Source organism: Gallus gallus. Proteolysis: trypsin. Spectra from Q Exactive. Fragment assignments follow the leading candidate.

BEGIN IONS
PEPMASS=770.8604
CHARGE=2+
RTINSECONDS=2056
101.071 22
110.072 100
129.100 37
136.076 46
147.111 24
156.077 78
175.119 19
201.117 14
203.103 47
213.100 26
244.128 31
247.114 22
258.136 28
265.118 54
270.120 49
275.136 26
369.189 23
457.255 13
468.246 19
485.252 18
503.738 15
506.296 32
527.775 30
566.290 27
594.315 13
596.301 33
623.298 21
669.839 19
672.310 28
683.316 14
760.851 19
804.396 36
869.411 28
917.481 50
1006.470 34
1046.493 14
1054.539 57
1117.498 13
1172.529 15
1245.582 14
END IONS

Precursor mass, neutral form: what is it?
Neutral mass = 2 × (m/z − 1.00728) = 1539.706 Da.

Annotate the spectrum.
* 101.071 = Imm-Q
* 110.072 = Imm-H
* 136.076 = Imm-Y
* 156.077 = y1
* 213.100 = y2
* 244.128 = b3
* 270.120 = y3
* 369.189 = y4
* 503.738 = y10^2
* 672.310 = b6
* 683.316 = y7
* 869.411 = y9
* 1006.470 = y10
* 1117.498 = y11-NH3
* 1172.529 = b11

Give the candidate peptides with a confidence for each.
  SGVYQHVSGEQVGGH | 0.99

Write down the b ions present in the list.
b3, b6 and b11.

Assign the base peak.
At m/z 110.072 the ion is Imm-H, which denotes the immonium ion of histidine.

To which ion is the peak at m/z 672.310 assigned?
Assignment for m/z 672.310: b6, i.e. the first 6 residues (SGVYQH), charge 1+.